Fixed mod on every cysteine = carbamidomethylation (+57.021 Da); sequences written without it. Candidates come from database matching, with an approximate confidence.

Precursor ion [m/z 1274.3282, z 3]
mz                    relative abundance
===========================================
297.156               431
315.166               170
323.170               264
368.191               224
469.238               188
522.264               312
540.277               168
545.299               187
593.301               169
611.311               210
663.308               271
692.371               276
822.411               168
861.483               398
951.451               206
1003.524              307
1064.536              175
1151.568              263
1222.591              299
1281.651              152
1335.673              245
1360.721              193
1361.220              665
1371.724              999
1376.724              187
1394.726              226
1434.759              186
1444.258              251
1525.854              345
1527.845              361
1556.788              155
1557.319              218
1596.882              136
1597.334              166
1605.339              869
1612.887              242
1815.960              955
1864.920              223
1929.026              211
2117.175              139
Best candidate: ATAAPAGAPPQPQDLEFTKLPNGLVIASLENYSPVSR selected as M+1
Certainty: 0.75
Close rivals: ATAAPAGAPPQ[+0.9840]PQDLEFTKLPNGLVIASLENYSPVSR [0.10]
Source protein: Cytochrome b-c1 complex subunit 2, mitochondrial (UQCRC2, P22695); Location: 24-60; Taxon: Homo sapiens
Matched peaks (top candidate): y5 = 545.299 | y7 = 822.411 | y8 = 951.451 | y9 = 1064.536 | y10 = 1151.568 | y11 = 1222.591 | y12 = 1335.673 | y13 = 1434.759 | y17 = 1815.960 | y18 = 1929.026 | y26(2+) = 1444.258 | y29(2+) = 1605.339 | b4 = 315.166 | b7 = 540.277 | b8 = 611.311 | b4-H2O = 297.156 | b7-H2O = 522.264 | b8-H2O = 593.301 | internal PPQ = 323.170 | internal PPQPQD = 663.308

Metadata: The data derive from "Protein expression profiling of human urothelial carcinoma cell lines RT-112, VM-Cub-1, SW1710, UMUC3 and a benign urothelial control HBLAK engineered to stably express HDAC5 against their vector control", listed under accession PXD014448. Organism: Homo sapiens. Cells lysed in urea/thiourea/CHAPS buffer, proteins stacked in acrylamide gel, in-gel trypsin digestion; label-free LC-MS on Ultimate 3000 RSLC with 2 h gradient and Q Exactive Plus, data-dependent top10; MaxQuant LFQ. Proteins were cut into peptides with trypsin. Ions fragmented via HCD.